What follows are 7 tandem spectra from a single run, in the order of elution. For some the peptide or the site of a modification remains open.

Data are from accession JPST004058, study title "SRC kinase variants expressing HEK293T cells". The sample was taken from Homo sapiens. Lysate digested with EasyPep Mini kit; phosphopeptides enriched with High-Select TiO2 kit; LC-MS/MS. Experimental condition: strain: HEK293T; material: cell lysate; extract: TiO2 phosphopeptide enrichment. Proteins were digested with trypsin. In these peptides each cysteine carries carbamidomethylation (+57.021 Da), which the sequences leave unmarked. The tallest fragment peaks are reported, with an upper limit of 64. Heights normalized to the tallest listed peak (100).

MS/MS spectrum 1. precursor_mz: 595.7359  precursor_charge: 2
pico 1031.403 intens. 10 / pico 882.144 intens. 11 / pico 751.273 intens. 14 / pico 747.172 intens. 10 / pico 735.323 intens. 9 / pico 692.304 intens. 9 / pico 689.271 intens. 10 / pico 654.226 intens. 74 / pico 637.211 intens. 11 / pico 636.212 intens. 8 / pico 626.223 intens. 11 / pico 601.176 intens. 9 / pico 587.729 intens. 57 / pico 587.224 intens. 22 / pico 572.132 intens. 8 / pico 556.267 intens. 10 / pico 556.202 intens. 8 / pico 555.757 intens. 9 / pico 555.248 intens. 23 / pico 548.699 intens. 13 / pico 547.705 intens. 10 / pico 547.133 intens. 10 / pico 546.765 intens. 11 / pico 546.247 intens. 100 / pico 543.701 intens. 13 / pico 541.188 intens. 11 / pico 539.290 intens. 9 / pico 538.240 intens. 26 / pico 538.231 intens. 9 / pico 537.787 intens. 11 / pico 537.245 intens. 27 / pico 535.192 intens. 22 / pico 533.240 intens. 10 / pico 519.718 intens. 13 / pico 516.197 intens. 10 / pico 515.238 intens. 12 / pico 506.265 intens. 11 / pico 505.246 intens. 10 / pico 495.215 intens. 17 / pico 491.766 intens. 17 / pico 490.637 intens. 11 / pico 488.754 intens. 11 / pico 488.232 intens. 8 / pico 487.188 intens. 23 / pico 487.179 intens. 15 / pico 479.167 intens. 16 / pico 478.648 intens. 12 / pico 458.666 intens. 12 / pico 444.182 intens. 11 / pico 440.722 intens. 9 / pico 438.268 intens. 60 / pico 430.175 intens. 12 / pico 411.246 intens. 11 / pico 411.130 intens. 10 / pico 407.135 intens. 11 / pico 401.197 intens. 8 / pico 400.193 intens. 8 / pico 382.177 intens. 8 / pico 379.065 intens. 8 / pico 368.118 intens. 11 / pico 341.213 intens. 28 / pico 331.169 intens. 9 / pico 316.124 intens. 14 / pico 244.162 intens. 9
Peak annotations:
b3	316.12
b4	444.18
y8-17^2	543.70
p-17^2	587.22
First choice: SNNQY(ph)YHGK
Est. probability: 0.40
Other contenders: SNNQYY(ph)HGK, 0.40; S(ph)NNQYYHGK, 0.05
The doubt is over which residue is modified.

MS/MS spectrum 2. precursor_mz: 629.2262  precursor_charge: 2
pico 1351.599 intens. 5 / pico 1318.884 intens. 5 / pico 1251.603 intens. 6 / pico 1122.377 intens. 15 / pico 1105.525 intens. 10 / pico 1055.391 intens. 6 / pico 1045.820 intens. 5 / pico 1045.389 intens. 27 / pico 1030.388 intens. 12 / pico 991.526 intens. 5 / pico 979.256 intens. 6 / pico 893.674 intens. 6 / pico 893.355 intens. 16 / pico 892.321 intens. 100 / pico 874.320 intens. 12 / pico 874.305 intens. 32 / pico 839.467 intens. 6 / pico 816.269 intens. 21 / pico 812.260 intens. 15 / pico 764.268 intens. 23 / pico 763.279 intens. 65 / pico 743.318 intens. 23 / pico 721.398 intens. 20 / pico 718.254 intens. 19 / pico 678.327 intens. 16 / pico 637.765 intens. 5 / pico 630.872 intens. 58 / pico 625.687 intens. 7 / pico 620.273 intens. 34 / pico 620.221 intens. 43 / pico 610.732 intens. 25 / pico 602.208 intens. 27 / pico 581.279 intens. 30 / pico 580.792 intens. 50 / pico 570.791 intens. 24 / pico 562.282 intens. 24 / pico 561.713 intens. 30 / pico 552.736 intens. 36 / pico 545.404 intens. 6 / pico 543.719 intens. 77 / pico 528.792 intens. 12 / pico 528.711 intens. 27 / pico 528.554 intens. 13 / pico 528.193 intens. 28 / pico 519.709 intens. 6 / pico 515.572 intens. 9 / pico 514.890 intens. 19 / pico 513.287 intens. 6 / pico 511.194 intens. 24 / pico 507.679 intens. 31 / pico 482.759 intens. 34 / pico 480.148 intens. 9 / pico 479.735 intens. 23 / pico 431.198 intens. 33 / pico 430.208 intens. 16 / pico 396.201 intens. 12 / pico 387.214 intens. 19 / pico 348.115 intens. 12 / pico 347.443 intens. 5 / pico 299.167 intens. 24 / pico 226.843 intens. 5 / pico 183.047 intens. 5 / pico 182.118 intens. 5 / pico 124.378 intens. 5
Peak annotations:
b3-18	348.12
y8^2	528.19
p-18^2	620.22
y6	763.28
y7-18	874.31
y7	892.32
b8-17	979.26
y8	1055.39
First choice: DSYESY(ph)GNSR
Est. probability: 0.90

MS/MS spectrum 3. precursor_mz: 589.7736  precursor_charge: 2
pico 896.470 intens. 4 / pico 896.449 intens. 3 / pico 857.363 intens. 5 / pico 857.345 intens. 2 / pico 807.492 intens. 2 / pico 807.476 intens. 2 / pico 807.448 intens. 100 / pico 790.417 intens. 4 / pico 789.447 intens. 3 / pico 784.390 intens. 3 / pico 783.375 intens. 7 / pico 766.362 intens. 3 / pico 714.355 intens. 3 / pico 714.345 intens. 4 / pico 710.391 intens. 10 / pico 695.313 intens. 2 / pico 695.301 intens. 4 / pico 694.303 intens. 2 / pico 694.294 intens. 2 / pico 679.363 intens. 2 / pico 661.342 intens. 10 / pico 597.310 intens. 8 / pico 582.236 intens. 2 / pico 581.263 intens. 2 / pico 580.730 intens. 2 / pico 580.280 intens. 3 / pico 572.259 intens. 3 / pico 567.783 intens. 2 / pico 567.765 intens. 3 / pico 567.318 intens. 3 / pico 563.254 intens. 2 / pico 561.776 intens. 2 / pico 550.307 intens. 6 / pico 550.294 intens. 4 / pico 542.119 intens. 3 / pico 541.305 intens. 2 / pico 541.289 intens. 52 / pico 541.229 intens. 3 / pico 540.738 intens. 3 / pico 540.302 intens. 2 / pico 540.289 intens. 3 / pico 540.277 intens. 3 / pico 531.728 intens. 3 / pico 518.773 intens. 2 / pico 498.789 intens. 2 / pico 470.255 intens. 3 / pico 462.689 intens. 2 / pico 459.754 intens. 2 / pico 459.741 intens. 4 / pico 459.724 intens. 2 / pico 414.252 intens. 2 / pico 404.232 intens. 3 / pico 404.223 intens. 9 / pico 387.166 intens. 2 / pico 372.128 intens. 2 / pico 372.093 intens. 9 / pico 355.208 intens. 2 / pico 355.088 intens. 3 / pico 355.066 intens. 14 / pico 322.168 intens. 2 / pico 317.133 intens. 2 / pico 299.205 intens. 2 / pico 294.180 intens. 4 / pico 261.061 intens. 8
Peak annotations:
b2-17	355.07
y3	355.21
b2	372.09
y7^2	404.22
y8-17^2	459.74
y5-17	580.28
p-17^2	581.26
b4	582.24
y5	597.31
internal-PLQNHA	661.34
y6	710.39
y7-17	790.42
y7	807.45
First choice: Y(ph)QPLQNHAK
Est. probability: 0.99

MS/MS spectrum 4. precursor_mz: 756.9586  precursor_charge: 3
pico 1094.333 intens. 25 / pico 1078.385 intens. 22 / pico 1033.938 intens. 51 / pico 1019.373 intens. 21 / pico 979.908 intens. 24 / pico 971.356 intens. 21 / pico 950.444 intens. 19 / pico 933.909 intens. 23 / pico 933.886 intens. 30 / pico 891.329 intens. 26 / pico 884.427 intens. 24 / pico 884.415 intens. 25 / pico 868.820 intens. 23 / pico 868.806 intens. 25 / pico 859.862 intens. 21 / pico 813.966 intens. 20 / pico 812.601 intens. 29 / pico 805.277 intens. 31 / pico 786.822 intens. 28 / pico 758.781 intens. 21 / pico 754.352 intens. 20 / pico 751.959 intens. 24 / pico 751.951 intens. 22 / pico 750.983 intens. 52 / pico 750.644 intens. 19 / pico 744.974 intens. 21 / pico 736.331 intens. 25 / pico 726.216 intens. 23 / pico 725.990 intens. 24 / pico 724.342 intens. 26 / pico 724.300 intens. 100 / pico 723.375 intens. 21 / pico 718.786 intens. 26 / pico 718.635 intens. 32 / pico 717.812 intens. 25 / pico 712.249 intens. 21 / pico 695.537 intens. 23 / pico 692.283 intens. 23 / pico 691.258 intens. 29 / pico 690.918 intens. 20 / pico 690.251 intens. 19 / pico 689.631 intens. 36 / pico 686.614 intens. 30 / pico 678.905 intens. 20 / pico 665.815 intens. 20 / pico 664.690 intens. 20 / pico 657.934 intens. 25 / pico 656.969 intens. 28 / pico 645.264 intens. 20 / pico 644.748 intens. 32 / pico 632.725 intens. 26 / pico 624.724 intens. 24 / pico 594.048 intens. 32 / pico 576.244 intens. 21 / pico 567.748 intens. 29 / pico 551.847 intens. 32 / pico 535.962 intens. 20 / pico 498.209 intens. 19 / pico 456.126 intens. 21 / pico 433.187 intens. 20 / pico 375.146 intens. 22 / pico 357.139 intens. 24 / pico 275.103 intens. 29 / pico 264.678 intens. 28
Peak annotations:
y7^2	433.19
b5	576.24
b6-18	645.26
y17^3	690.25
p-98^3	724.30
y6	736.33
y18^2	1078.39
First choice: LSQCSSKDSDS(ph)EESDCNIK
Est. probability: 0.20
Other contenders: LSQCSSKDS(ph)DSEESDCNIK, 0.10; LSQCS(ph)SKDSDSEESDCNIK, 0.10; LSQCSS(ph)KDSDSEESDCNIK, 0.10; something unlisted, 0.50
The doubt is over which residue is modified.

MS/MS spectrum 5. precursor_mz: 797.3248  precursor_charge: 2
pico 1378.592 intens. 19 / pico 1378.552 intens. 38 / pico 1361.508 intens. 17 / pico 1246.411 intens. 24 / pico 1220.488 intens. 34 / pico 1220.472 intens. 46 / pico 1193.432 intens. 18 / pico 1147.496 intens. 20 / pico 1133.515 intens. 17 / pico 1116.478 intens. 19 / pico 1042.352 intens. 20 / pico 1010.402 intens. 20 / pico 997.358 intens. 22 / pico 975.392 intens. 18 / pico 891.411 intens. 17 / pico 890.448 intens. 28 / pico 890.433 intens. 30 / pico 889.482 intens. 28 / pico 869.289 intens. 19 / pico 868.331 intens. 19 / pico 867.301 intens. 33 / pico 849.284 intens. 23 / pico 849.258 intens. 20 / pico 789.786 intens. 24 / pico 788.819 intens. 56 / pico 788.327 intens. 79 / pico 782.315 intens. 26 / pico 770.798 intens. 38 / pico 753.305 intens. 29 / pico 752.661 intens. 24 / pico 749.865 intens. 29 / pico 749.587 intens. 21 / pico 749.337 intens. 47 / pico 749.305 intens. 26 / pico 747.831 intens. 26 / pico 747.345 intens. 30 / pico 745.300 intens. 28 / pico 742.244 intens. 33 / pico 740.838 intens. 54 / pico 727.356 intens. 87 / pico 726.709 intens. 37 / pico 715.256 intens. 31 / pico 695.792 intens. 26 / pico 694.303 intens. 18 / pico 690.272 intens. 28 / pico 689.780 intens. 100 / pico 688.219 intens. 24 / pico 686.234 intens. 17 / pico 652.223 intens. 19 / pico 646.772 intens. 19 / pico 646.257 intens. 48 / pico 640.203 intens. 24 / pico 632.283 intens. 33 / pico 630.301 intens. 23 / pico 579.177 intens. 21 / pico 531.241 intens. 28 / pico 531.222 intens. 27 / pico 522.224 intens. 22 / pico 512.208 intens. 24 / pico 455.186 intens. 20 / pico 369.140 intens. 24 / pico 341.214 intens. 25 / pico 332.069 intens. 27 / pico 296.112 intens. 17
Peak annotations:
y4	531.24
y5	630.30
y10^2	646.26
y11^2	689.78
b12-18^2	715.26
y6	727.36
y12-17^2	745.30
p-18^2	788.33
p-17^2	788.82
b7-18	849.28
b7	867.30
y7	890.43
y9	1220.49
y11-17	1361.51
y11	1378.55
First choice: SQSASY(ph)YPVCHSK
Est. probability: 0.80
Other contenders: SQSASYY(ph)PVCHSK, 0.15; SQSAS(ph)YYPVCHSK, 0.05
The doubt is over which residue is modified.

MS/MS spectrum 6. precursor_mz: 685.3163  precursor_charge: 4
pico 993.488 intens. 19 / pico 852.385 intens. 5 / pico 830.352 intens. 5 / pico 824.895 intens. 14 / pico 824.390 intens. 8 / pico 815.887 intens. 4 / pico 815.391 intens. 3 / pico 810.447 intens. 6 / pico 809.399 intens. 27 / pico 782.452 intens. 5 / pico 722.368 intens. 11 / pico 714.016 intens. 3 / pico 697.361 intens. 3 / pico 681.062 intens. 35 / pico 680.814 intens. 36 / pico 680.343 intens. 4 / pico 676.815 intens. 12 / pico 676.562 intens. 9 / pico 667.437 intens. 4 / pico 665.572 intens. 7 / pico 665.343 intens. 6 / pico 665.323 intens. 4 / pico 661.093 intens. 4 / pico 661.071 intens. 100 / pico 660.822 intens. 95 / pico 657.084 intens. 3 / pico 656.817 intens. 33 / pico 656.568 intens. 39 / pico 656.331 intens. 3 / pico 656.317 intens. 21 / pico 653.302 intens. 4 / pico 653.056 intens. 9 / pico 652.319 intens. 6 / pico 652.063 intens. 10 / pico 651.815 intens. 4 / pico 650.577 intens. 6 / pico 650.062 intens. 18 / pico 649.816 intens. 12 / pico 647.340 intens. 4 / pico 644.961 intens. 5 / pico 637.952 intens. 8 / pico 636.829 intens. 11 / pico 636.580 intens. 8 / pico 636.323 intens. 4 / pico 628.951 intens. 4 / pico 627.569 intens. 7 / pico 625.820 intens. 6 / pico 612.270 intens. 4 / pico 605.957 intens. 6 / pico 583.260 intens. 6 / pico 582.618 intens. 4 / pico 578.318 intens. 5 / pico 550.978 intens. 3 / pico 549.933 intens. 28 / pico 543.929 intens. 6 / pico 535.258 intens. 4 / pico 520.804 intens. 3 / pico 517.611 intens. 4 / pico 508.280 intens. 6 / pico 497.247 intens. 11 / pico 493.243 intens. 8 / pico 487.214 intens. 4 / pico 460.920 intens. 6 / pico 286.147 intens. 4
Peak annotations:
b2	286.15
internal-PSSGSA	487.21
b12^3	493.24
y11^2	497.25
y6	578.32
y7-18	647.34
y24^4	653.06
y24^4 isotope	653.30
p-98^4	660.82
p-98^4 isotope	661.07
y7	665.34
b6-17	680.34
p-18^4	680.81
p-17^4	681.06
b6	697.36
y8	722.37
a7	782.45
y9	809.40
b7	810.45
b14-98^2	824.39
b14-98^2 isotope	824.90
y11	993.49
First choice: ERPVQSLKTS(ph)RDTS(ph)PSSGSAVSSSK
Est. probability: 0.40
Other contenders: ERPVQSLKT(ph)SRDTS(ph)PSSGSAVSSSK, 0.20; ERPVQSLKTSRDT(ph)S(ph)PSSGSAVSSSK, 0.15; ERPVQSLKT(ph)S(ph)RDTSPSSGSAVSSSK, 0.05; something unlisted, 0.20
The doubt is over which residue is modified.

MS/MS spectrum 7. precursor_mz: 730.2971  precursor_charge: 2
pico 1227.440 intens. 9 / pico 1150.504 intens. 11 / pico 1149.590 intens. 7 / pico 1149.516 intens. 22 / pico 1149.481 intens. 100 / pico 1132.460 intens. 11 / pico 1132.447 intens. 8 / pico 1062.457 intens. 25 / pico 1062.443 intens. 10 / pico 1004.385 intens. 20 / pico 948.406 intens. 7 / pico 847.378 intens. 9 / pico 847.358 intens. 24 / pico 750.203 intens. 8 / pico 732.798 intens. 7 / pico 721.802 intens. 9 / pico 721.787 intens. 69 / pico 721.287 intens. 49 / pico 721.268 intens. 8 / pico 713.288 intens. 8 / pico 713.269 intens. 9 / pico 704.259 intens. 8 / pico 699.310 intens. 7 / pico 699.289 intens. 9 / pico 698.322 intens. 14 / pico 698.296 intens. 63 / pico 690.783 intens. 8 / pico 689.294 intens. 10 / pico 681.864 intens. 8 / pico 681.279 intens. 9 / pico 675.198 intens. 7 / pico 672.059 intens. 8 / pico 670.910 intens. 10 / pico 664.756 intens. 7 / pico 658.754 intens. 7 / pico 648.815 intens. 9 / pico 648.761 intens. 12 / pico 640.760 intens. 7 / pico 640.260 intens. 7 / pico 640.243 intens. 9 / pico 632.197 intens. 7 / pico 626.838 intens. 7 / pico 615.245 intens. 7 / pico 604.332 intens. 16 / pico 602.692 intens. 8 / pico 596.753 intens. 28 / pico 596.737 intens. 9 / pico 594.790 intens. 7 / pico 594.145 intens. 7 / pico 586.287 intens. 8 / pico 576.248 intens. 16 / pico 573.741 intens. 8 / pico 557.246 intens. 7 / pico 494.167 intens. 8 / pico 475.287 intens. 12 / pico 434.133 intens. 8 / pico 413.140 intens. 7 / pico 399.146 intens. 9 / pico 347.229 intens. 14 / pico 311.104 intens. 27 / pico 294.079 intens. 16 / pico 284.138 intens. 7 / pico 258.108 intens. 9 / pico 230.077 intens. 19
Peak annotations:
internal-EQ	258.11
b2	311.10
y3	347.23
y4	475.29
b4-18	494.17
y5	604.33
y10-17^2	640.24
y10^2	648.76
p-64^2	698.30
p-18^2	721.29
p-17^2	721.79
y6	847.36
y7	948.41
y8	1062.46
y9-17	1132.46
y9	1149.48
First choice: YM(ox)SNTY(ph)EQLSK
Est. probability: 0.99